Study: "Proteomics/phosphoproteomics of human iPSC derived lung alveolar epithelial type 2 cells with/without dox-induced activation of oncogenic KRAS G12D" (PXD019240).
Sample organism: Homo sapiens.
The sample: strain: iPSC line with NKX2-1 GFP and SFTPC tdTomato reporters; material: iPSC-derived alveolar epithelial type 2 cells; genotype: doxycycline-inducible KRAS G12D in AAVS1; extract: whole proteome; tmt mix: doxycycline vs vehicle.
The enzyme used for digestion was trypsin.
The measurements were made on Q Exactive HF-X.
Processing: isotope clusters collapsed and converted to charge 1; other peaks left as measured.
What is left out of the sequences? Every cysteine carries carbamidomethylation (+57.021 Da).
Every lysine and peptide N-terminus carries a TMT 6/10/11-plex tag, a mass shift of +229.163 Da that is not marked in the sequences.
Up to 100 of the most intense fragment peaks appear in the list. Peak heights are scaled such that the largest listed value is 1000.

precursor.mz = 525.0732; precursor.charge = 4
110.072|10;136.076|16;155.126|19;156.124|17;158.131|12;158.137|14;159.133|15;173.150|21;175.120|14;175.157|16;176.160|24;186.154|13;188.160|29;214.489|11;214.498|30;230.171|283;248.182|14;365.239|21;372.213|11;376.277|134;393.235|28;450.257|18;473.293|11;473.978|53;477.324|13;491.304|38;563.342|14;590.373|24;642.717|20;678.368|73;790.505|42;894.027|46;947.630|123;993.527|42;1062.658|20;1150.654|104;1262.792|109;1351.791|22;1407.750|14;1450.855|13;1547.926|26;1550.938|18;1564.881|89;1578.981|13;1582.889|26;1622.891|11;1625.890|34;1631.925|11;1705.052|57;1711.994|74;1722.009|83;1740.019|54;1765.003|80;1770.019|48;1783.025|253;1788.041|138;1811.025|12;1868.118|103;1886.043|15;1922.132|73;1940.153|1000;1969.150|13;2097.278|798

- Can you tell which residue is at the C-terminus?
  That is lysine (K).

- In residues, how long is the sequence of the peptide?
  It contains 10 residues.

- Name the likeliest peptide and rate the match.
  1. YGIDKDKVDK (confidence 99%)

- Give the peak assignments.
  136.076 [Y immonium], 230.171 [whole tag], 365.239 [a1], 376.277 [y1], 393.235 [b1], 450.257 [b2], 473.293 [y2-H2O], 473.978 [y6+++], 491.304 [y2], 563.342 [b3], 590.373 [y3], 678.368 [b4], 947.630 [y4], 1062.658 [y5], 1150.654 [b6], 1705.052 [y9], 1722.009 [b9], 2097.278 [precursor]

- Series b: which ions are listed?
  b1, b2, b3, b4, b6 and b9.